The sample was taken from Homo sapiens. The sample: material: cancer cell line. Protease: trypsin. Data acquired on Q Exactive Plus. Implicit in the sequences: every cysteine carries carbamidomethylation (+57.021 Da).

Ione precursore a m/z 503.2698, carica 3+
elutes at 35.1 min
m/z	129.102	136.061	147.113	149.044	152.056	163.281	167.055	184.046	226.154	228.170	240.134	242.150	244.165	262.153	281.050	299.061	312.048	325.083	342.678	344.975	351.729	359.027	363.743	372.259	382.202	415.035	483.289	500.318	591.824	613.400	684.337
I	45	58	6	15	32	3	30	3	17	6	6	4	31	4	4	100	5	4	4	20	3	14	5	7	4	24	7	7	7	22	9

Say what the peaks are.
147.11 -> y1 +K, 244.17 -> y2 +P, 372.26 -> y3 +K, 500.32 -> y4 +Q, 613.40 -> y5 +I, 363.74 -> y6 2+ +I, 228.17 -> b2 +VK, 129.10 -> y1-H2O, 226.15 -> y2-H2O, 483.29 -> y4-NH3, 242.15 -> y4-NH3 2+, 591.82 -> y10-H3PO4 2+, 684.34 -> b6-H3PO4

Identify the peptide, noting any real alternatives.
VKT[Phospho]PEM[Oxidation]IIQKPK
Match confidence: 99%

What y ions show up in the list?
y1, y2, y3, y4, y5 and y6.

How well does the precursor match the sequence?
The error is -0.4 ppm relative to the theoretical m/z of 503.2700.

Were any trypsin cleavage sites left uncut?
1 (after K2).

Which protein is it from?
Neuroblast differentiation-associated protein AHNAK (AHNAK, Q09666), residues 488 to 499.